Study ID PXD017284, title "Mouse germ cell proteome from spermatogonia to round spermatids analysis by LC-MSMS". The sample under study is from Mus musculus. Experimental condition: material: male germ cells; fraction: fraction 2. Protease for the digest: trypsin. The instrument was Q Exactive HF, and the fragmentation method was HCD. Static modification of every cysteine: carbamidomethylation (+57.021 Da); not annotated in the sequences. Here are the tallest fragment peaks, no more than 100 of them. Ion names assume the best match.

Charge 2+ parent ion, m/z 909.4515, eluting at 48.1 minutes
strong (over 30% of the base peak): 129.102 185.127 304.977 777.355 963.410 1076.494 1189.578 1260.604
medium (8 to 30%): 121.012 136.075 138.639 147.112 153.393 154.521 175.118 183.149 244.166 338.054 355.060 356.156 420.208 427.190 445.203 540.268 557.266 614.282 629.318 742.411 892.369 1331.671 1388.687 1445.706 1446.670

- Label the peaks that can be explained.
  {"y1-H2O": 129.102, "imm(Y)": 136.075, "y1": 147.112, "b2": 185.127, "a3": 244.166, "y4": 420.208, "b7-H2O": 540.268, "y5": 557.266, "y6": 614.282, "b8": 629.318, "b9": 742.411, "y7": 777.355, "y8": 892.369, "y9": 963.410, "y10": 1076.494, "y11": 1189.578, "y12": 1260.604, "y13": 1331.671, "y14": 1388.687, "y15": 1445.706}

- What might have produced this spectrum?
  1. IASTGGAALIADYGHDGTK, near certain, 99%

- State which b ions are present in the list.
  b2, b8 and b9.

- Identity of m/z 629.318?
  m/z 629.318 represents b8, namely the first 8 residues (IASTGGAA), charge 1+.

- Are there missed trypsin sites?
  None present.